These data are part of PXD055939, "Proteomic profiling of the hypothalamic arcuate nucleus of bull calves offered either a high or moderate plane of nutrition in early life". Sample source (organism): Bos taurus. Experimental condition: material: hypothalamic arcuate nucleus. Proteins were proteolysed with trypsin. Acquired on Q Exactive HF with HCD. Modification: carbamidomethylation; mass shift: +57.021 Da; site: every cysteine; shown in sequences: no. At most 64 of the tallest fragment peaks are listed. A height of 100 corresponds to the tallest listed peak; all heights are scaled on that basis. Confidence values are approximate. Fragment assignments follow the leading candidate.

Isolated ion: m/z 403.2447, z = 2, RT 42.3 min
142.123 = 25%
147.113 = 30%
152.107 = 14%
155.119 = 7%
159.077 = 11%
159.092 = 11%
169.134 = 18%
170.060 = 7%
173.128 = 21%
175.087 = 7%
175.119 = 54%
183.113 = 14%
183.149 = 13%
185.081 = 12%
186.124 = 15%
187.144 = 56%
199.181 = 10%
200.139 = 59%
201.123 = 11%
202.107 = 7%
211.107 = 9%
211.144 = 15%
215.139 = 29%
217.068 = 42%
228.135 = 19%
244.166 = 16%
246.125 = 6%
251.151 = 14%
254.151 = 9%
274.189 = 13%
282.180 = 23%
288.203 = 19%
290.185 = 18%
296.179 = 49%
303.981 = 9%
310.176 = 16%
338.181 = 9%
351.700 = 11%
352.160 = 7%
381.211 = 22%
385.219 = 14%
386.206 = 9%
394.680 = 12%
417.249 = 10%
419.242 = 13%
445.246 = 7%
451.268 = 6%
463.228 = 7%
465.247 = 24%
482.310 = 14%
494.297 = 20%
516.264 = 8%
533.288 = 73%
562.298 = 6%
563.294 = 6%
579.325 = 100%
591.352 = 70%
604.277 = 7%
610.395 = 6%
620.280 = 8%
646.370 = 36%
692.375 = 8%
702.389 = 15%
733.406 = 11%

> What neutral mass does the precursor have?
804.475 Da, which is the difference m/z − 1.00728 multiplied by 2.

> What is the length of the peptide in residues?
It has 7 residues.

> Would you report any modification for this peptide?
No, nothing to report.

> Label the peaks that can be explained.
147.113: y1 +K | 310.176: y2 +Y | 381.211: y3 +A | 494.297: y4 +L | 591.352: y5 +P | 296.179: y5 2+ | 215.139: b2 +LT | 187.144: a2 | 282.180: internal-PLA | 445.246: internal-PLAY

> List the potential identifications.
LTPLAYK (prob. 98%)

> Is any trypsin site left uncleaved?
No, none.

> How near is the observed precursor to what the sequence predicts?
The theoretical m/z is 403.2445, which gives an error of +0.4 ppm.

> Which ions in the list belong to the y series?
y1, y2, y3, y4 and y5.